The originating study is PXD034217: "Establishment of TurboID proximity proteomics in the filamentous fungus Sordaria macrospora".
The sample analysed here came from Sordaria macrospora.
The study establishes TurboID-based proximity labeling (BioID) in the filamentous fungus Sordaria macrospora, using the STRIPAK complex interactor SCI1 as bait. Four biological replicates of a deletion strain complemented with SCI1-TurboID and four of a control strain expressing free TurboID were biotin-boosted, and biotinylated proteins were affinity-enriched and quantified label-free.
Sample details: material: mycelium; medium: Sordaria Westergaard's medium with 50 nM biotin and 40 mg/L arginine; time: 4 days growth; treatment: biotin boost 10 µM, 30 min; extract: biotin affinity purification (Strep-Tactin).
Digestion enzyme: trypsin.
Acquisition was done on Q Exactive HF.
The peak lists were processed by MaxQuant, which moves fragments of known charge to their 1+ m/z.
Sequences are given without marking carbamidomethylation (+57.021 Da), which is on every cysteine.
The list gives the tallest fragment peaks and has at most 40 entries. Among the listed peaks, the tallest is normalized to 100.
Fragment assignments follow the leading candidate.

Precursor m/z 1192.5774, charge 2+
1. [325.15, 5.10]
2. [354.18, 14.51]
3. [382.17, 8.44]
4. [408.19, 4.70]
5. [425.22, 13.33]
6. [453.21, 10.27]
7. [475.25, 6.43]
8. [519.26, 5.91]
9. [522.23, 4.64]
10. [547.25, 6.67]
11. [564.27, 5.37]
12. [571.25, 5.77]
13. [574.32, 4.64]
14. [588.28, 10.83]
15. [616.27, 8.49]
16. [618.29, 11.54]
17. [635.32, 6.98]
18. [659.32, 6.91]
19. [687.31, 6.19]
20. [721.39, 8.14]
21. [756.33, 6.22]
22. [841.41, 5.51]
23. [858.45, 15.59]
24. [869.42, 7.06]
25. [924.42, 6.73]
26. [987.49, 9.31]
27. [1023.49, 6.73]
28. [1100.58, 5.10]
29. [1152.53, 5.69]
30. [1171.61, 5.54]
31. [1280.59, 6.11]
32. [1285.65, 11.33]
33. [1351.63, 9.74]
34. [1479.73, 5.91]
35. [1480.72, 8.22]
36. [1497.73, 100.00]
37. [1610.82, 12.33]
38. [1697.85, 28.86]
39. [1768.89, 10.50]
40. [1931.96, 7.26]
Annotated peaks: 475.25 [y4] | 574.32 [y5 +V] | 721.39 [y6 +F] | 858.45 [y7 +H] | 987.49 [y8 +E] | 1100.58 [y9 +I] | 1171.61 [y10 +A] | 1285.65 [y11 +N] | 1497.73 [y13 +PD] | 1610.82 [y14 +L] | 1697.85 [y15 +S] | 1768.89 [y16 +A] | 1931.96 [y17 +Y] | 382.17 [b5] | 453.21 [b6 +A] | 616.27 [b7 +Y] | 687.31 [b8 +A] | 1479.73 [y13-H2O] | 1480.72 [y13-NH3] | 756.33 [b9-H2O] | 869.42 [b10-H2O] | 354.18 [a5] | 425.22 [a6] | 588.28 [a7] | 659.32 [a8] | 325.15 [AN(-17.03)GV internal]
Leading candidate: GAN(-17.03)GVAYASLPDNAIEHFVEQAK (confidence 70%)
Observed mass: 2383.140 Da